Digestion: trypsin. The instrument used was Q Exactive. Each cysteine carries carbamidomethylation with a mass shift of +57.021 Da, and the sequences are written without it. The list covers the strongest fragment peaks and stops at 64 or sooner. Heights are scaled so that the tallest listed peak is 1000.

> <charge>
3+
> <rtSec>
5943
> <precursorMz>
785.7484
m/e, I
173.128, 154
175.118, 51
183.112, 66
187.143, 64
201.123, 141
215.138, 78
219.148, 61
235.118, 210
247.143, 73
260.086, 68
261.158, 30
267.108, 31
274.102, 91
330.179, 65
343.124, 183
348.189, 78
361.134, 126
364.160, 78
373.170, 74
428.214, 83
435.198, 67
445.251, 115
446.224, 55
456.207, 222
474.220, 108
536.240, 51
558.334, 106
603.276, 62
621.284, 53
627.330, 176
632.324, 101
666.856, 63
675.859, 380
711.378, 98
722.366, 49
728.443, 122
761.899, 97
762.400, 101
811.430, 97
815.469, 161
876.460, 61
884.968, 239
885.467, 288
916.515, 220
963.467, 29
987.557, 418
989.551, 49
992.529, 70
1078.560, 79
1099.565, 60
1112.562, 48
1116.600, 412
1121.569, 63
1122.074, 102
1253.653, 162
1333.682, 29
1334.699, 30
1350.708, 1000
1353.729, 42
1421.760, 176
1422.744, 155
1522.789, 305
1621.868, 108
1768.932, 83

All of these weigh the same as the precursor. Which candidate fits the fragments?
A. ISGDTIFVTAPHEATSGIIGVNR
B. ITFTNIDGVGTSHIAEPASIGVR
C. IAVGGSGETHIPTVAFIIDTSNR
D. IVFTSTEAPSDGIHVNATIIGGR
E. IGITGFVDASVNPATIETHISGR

Select A (ISGDTIFVTAPHEATSGIIGVNR).

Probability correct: 99%
Fragment matches: {"y1": 175.118, "y4": 445.251, "y5": 558.334, "y7": 728.443, "y8": 815.469, "y9": 916.515, "y10": 987.557, "y11": 1116.600, "y12": 1253.653, "y12²⁺": 627.330, "y13": 1350.708, "y13²⁺": 675.859, "y14": 1421.760, "y14²⁺": 711.378, "y15": 1522.789, "y15²⁺": 761.899, "y16": 1621.868, "y16²⁺": 811.430, "y17": 1768.932, "y17²⁺": 884.968, "y22²⁺": 1121.569, "b2": 201.123, "b4": 373.170, "b5": 474.220, "y11-NH3": 1099.565, "y13-NH3": 1333.682, "y13-H2O²⁺": 666.856, "y17-NH3²⁺": 876.460, "y22-H2O²⁺": 1112.562, "b2-H2O": 183.112, "b5-H2O": 456.207, "a2": 173.128, "a5": 446.224, "internal TI-CO": 187.143, "internal TI": 215.138, "internal FV-CO": 219.148, "internal PH": 235.118, "internal FV": 247.143, "internal SGD": 260.086, "internal IF": 261.158, "internal HE": 267.108, "internal GDT": 274.102, "internal FVT-H2O": 330.179, "internal FVT": 348.189, "internal SGDT": 361.134, "internal PHE": 364.160, "internal APHE": 435.198, "y15²⁺+i": 762.400, "y17²⁺+i": 885.467, "y22²⁺+i": 1122.074}